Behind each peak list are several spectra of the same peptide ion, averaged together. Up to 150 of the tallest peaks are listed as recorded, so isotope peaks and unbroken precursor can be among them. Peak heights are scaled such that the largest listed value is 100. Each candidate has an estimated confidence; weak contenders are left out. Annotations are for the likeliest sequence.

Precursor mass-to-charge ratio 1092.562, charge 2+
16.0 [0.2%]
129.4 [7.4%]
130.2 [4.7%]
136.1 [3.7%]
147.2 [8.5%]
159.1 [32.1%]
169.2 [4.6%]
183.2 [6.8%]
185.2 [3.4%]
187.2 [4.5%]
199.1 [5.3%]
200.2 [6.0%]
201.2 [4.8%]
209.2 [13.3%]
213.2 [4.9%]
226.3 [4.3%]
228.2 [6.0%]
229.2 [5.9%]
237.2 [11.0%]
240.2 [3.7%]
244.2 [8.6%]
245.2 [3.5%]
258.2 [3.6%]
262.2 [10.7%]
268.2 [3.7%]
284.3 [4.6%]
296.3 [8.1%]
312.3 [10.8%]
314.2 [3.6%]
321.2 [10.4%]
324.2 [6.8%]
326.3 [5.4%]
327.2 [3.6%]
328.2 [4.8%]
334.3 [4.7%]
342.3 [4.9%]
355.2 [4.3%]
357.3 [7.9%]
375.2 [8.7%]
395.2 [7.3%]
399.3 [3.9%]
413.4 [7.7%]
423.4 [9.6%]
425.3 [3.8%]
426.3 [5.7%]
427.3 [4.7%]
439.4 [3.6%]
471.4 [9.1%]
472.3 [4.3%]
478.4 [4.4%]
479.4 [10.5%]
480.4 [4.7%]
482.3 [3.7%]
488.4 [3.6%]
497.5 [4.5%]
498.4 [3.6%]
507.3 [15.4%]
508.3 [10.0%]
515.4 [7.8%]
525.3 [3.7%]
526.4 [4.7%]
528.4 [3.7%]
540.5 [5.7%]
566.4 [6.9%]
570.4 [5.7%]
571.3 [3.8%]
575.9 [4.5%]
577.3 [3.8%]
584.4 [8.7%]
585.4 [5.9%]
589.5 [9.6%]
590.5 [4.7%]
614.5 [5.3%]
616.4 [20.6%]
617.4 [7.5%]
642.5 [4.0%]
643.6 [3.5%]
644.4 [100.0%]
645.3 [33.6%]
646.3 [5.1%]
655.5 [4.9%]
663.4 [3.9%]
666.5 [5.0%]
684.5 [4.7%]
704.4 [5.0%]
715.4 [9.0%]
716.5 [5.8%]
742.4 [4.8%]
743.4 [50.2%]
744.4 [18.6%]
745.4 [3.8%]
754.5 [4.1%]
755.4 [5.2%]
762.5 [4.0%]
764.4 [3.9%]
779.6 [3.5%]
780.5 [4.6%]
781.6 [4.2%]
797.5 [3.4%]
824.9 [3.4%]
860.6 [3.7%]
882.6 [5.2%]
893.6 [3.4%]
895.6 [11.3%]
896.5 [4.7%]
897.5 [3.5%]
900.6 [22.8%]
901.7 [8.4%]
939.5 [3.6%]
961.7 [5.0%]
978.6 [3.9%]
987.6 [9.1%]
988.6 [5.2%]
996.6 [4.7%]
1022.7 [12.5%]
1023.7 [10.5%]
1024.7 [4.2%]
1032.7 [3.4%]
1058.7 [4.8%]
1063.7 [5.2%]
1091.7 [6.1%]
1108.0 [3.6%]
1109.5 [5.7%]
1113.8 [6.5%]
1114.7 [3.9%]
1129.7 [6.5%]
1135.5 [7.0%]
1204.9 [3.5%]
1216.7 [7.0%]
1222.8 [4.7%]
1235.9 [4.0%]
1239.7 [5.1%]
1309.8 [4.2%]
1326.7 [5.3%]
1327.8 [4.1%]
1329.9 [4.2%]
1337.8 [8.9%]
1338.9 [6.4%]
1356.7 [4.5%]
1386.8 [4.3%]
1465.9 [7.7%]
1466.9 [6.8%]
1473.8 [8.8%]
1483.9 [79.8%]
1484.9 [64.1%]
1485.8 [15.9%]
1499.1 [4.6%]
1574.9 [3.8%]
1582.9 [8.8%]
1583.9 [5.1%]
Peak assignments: 147.2 y1, 159.1 imm W, 244.2 y2-H2O, 262.2 y2, 357.3 y3-H2O, 375.2 y3, 471.4 y4-NH3, 488.4 y4, 584.4 b4-H2O, 589.5 y5, 590.5 y5 isotope, 704.4 y6, 882.6 y8-H2O, 900.6 y8, 901.7 y8 isotope, 987.6 y9, 988.6 y9 isotope, 1058.7 y10, 1129.7 y11, 1216.7 y12, 1329.9 y13, 1386.8 y14, 1465.9 y15-H2O, 1483.9 y15, 1484.9 y15 isotope, 1582.9 y16, 1583.9 y16 isotope
Best match: MFWHVPGLSAASPVDTILDK
Confidence: 99%
Mods: none
Chemical formula: C101H154N24O28S
Theoretical neutral mass: 2183.1085 Da
Explained intensity: 29%

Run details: Organism of origin: Zea mays. The fragmentation method was HCD. Expect fragment mass errors of up to 0.5 m/z.